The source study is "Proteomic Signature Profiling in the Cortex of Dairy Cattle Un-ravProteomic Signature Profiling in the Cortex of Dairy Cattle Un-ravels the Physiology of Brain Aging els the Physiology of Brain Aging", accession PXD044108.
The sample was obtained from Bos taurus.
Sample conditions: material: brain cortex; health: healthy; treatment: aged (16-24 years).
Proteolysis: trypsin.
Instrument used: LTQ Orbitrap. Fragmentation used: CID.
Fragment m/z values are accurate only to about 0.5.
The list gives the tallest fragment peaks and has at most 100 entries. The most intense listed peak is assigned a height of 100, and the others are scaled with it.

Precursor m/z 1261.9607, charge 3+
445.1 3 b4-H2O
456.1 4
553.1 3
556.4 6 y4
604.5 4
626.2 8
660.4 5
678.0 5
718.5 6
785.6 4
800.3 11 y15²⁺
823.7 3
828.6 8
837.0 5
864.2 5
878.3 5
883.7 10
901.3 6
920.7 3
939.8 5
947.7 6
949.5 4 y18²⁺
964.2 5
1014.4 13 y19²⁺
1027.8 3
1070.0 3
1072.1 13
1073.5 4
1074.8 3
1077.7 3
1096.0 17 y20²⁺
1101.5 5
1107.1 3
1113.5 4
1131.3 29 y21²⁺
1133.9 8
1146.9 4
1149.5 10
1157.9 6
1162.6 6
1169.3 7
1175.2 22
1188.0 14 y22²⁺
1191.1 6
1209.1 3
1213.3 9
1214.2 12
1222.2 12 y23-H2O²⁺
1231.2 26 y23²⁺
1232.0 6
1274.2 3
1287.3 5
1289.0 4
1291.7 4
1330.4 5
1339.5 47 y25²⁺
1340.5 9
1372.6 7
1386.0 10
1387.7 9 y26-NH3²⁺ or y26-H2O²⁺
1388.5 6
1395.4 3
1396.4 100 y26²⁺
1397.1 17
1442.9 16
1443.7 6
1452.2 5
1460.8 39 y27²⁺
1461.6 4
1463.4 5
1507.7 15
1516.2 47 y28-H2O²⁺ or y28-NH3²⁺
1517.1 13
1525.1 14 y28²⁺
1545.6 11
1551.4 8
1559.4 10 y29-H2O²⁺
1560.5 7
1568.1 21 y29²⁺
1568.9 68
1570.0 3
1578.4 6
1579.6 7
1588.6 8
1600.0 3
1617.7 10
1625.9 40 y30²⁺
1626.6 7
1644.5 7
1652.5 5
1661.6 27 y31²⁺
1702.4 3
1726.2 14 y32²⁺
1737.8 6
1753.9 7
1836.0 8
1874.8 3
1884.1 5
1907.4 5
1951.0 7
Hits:
- VYAEADSQENTDSLAYEVSLAVFQLAGGIGERPQR	99%
Modified residues: none; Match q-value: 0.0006; Precursor neutral mass: 3782.860 Da; Order not fixed by the main ion series: V1-A3, T11-D12, V18-L20, A21-E31, R32-R35